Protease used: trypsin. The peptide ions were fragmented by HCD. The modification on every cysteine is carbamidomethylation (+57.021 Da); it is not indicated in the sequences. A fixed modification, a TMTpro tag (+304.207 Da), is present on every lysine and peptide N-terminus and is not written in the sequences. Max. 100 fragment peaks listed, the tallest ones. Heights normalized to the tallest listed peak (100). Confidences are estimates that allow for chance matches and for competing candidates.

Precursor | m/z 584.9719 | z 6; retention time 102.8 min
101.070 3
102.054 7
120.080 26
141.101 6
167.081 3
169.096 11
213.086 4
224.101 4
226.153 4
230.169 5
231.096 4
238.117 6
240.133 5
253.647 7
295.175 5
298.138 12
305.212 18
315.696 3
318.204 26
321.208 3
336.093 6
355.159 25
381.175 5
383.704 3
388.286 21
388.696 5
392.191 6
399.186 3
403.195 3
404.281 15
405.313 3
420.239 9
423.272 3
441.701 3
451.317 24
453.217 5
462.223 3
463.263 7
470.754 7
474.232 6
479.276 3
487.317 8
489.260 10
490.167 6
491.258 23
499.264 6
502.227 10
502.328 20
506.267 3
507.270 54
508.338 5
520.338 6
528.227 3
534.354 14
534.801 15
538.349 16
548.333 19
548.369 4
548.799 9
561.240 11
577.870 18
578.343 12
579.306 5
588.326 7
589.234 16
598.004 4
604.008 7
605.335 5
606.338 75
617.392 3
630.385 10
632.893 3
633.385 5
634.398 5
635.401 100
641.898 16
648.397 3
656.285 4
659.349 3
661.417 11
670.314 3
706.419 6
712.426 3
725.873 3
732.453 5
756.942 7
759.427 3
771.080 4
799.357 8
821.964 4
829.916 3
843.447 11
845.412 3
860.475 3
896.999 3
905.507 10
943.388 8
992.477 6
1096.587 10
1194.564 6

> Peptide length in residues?
Its length is 25 residues.

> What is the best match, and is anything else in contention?
  DSVPAS(ph)PGVPAADFPAETEQSKPSK (prob. 99%)

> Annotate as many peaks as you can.
y1 at 451.32; y2 at 538.35; y3 at 635.40; y3²⁺ at 318.20; y4²⁺ at 534.35; y5²⁺ at 577.87; y6²⁺ at 641.90; y7²⁺ at 706.42; y8²⁺ at 756.94; y11²⁺ at 905.51; y11³⁺ at 604.01; y16³⁺ at 771.08; b1 at 420.24; b2 at 507.27; b3 at 606.34; b9 at 1194.56; y2-H2O at 520.34; y3-H2O at 617.39; y6-H2O²⁺ at 632.89; y6-NH3²⁺ at 633.39; y11-NH3²⁺ at 897.00; b2-H2O at 489.26; b3-H2O at 588.33; b6-H3PO4 at 843.45; b9-H3PO4 at 1096.59; a2 at 479.28; a3 at 578.34; internal-PA-CO at 141.10; internal-PA at 169.10; internal-ET-H2O at 213.09; internal-ET at 231.10; internal-PAA at 240.13; internal-PAE at 298.14; internal-PAS(ph) at 336.09; internal-PAAD at 355.16; internal-PAET at 399.19; internal-PAS(ph)PG at 490.17; internal-PAADF at 502.23; internal-PAETE at 528.23; internal-PAS(ph)PGV at 589.23; internal-QSK-H2O at 630.39; internal-QSK at 648.40; internal-PAETEQ at 656.29; Q immonium at 101.07; E immonium at 102.05; F immonium at 120.08; intact tag at 305.21

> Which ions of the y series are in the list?
y1, y2, y3, y4, y5, y6, y7, y8, y11 and y16.

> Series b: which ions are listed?
b1, b2, b3 and b9.

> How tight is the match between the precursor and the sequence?
The error is -3.7 ppm relative to the theoretical m/z of 584.9741.

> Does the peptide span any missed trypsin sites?
None were missed.